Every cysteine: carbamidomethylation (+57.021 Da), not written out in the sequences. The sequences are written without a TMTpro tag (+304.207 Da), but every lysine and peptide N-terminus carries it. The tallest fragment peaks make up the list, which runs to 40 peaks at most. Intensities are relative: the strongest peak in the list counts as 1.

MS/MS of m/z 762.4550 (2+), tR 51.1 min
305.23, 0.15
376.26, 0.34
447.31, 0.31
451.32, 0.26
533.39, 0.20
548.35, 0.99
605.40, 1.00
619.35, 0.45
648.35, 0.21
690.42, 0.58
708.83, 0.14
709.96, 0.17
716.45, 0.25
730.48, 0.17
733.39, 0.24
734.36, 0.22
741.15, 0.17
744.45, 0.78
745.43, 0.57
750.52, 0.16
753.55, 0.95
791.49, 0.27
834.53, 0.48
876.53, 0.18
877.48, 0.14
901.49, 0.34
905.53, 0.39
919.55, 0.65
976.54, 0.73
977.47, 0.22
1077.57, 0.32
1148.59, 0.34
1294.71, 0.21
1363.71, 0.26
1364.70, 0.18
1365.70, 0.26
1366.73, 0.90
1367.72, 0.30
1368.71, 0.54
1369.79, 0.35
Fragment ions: y_3+ at 605.40 | y_2+ or b_3+ at 548.35 | p-H2O++ at 753.55 | y_7+ at 976.54 | b_7+ at 919.55 | b_5+ at 690.42 | y_5+ at 834.53 | b_4+ at 619.35 | y_6+ at 905.53 | b_7-H2O+ at 901.49 | b_1+ at 376.26 | y_9+ at 1148.59 | y_8+ at 1077.57 | b_2+ at 447.31 | b_6+ at 791.49 | y_1+ at 451.32 | y_4-NH3+ at 716.45 | y_4+ at 733.39 | y_7+ 13C at 977.47
Best candidate: AATAATQGPK (99%)
Elemental formula: C54[13C]14H116N14[15N]4O20
Matched intensity: 59%
Bond coverage: 8 of 9
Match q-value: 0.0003
Protein match: Zinc finger protein 48 (ZNF48, Q96MX3)
Location: 260-269
Protein's organism: Homo sapiens
Precursor neutral mass: 1522.895 Da
Residues whose order the peaks leave open: G8-P9

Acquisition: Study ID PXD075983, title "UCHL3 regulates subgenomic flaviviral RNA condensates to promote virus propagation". The sample analysed here came from Homo sapiens. Biotin-labelled proteins captured on streptavidin magnetic beads, eluted by boiling, digested, TMT labelled, peptides fractionated; LC-MS/MS on Q Exactive Orbitrap. Experimental condition: strain: HEK293; material: streptavidin pulldown of cell lysate; extract: biotinylated proteins (BASU proximity labelling, streptavidin enrichment); mixed conditions: ZIKV sfRNA-BoxB or control RNA motif, Zika virus or mock infection. Proteolytic enzyme: trypsin. Acquisition: CID on Q Exactive HF. Fragment masses are of low resolution, good to about 0.5 m/z.